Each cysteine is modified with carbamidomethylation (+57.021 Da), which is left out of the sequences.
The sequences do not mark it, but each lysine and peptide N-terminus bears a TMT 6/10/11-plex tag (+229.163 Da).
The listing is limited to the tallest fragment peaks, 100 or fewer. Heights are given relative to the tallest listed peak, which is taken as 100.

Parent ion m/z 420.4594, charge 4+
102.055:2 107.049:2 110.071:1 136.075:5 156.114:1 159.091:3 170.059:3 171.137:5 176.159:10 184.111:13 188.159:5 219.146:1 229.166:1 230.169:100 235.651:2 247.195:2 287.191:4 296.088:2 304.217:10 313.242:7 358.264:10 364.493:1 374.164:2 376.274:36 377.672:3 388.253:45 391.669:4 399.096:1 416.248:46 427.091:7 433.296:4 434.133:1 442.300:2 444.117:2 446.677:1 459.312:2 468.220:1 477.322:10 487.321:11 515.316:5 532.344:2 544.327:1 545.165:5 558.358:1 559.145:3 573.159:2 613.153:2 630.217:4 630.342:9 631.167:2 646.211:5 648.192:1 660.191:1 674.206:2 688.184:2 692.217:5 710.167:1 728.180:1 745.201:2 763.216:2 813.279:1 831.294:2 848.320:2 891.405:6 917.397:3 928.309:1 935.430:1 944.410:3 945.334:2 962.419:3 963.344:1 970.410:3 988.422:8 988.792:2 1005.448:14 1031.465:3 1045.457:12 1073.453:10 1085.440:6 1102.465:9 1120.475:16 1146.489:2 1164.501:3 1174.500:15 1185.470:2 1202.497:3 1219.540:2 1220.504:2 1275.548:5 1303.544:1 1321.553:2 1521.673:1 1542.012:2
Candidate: WVDNYQETK, carrying a calcium ion in place of two protons (+37.947 Da) at an undetermined site (0.90)
Source protein: Failed axon connections homolog (NEMVEDRAFT_v1g98829, A7RZI7) | Observed mass: 1677.808 Da
Labelled peaks:
230.169: tag ion
416.248: b1
388.253: a1
376.274: y1
1174.500: a7
487.321: a2
477.322: y2
358.264: y1-H2O
630.342: b3
1275.548: a8
515.316: b2
136.075: Imm-Y
1164.501: y7
1202.497: b7
159.091: Imm-W
1031.465: y6-H2O
573.159: internal-NYQE(ca)
459.312: y2-H2O
1146.489: y7-H2O
1185.470: b7-NH3
1303.544: b8
468.220: y5++
935.430: y5

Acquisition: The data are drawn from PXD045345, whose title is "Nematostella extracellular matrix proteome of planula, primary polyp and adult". In terms of species, the sample is from Nematostella vectensis. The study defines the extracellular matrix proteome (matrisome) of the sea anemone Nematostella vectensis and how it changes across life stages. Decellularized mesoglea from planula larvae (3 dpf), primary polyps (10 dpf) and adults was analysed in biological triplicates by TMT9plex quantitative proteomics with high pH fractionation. The sample: material: decellularized mesoglea (extracellular matrix). Cleaved with trypsin. MS instrument: Q Exactive.